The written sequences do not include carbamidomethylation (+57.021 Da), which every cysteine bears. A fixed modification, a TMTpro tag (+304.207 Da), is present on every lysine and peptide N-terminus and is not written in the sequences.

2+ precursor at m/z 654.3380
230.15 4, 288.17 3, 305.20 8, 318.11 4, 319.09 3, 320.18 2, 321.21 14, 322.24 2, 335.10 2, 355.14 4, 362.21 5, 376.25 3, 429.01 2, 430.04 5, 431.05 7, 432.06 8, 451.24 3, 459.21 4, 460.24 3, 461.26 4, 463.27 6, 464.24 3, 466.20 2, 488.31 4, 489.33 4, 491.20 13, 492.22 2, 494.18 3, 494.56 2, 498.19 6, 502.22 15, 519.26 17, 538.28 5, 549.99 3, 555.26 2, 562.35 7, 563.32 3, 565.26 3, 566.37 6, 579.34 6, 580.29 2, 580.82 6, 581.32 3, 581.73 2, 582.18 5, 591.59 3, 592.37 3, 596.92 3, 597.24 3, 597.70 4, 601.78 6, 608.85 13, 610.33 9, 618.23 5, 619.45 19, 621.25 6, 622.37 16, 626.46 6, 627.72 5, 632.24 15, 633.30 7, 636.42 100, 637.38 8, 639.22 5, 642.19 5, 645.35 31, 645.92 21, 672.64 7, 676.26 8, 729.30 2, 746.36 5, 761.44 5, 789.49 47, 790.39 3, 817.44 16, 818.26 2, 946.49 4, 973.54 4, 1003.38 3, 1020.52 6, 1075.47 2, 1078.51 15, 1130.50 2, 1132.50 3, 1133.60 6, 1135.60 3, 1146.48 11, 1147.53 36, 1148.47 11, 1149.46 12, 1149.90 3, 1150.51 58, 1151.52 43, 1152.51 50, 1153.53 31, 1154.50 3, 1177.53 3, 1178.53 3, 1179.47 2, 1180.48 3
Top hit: GEANLPSCR
Estimated confidence: 0.99
Modifications: only the fixed ones
Formula: C47[13C]7H91N15[15N]2O18S
Mass error: -0.7 ppm
Bonds covered: 7 of 8
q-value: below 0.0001
Species: Streptomyces formicae
Neutral mass: 1306.661 Da
What each peak is:
- 318.11: y2-17
- 335.10: y2
- 362.21: b1
- 463.27: a2
- 491.20: b2
- 492.22: b2 iso1
- 502.22: y4-17
- 519.26: y4
- 562.35: b3
- 563.32: b3 iso1
- 632.24: y5
- 633.30: y5 iso1
- 645.35: parent-18^2
- 676.26: b4
- 729.30: y6-17
- 746.36: y6
- 789.49: b5
- 790.39: b5 iso1
- 817.44: y7
- 818.26: y7 iso1
- 946.49: y8
- 973.54: b7
- 1133.60: b8

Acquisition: The sample derives from Streptomyces formicae. Recorded for this sample: material: whole-cell biomass; medium: SFM agar; time: 5 days growth. The sample was digested using trypsin. Mass spectrometer: Orbitrap Eclipse. Fragmentation method: CID. The fragment scans are low resolution (about ±0.5 m/z).